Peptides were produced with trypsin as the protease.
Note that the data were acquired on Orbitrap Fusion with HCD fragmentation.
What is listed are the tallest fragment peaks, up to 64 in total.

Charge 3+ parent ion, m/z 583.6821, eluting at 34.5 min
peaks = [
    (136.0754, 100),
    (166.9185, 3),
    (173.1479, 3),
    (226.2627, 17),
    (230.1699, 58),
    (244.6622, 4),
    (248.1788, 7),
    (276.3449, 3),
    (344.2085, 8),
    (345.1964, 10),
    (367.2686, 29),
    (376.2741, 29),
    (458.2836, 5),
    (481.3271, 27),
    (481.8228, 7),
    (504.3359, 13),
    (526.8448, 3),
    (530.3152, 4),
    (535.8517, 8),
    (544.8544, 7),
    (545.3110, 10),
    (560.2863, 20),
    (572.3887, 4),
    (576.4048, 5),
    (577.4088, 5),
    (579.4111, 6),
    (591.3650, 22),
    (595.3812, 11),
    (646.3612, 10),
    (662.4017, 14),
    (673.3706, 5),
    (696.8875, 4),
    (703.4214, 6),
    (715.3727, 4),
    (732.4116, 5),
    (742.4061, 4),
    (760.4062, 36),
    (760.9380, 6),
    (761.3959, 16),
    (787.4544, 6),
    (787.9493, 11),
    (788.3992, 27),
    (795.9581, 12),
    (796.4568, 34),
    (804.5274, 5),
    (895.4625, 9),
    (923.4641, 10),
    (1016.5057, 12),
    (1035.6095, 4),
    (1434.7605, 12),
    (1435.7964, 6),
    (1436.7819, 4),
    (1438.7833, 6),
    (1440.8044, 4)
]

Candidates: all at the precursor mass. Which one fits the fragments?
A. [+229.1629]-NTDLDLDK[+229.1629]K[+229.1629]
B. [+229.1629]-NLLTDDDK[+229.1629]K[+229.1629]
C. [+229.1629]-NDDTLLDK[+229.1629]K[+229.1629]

The answer is [+229.1629]-NTDLDLDK[+229.1629]K[+229.1629], option A. Series b and y, matched ions: 10 for A, 5 for B and 7 for C.

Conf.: 0.99
Interpreted peaks:
mz,ion
230.1699,whole tag
344.2085,b1
367.2686,y2^2
376.2741,y1
481.3271,y4^2
560.2863,b3
595.3812,y6^2
673.3706,b4
703.4214,y8^2
760.4062,a5
788.3992,b5
1016.5057,b7